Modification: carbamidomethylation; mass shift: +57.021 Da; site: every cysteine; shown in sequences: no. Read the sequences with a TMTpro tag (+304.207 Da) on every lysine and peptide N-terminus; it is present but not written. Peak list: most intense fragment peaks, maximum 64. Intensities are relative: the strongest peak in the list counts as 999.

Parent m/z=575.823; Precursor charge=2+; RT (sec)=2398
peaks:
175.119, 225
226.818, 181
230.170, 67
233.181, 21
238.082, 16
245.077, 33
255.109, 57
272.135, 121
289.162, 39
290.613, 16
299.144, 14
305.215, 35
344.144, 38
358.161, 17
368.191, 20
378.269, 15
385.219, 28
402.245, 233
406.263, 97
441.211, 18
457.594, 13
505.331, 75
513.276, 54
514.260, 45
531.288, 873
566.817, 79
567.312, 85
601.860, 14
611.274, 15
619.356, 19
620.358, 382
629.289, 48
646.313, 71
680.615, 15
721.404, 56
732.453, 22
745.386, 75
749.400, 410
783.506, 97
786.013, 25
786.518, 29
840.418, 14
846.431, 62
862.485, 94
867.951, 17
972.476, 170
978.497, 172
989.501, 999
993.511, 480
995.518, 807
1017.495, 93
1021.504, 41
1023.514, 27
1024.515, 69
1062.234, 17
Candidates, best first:
1) TVDELNR [almost certain, 99%]
Mods: only the fixed ones
Molecular formula: C42[13C]7H84N12[15N]2O17
Calculated monoisotopic mass: 1149.6314 Da
Cleavages seen: 6 of 6
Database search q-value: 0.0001
Precursor neutral mass: 1149.631 Da
Residues the ladder does not order: none
Identified fragments: y(1) (175.12), internal-DE (245.08), y(2)-NH3 (272.14), y(2) (289.16), tag ion (305.22), internal-VDE (344.14), internal-DEL (358.16), a(1) (378.27), y(3)-NH3 (385.22), y(3) (402.25), b(1) (406.26), b(2) (505.33), y(4)-H2O (513.28), y(4)-NH3 (514.26), y(4) (531.29), p-H2O²⁺ (566.82), p-NH3²⁺ (567.31), b(3) (620.36), y(5)-NH3 (629.29), y(5) (646.31), a(4) (721.40), y(6) (745.39), b(4) (749.40), b(5) (862.49)

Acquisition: The enzyme used for digestion was trypsin. The data come from Orbitrap Fusion Lumos.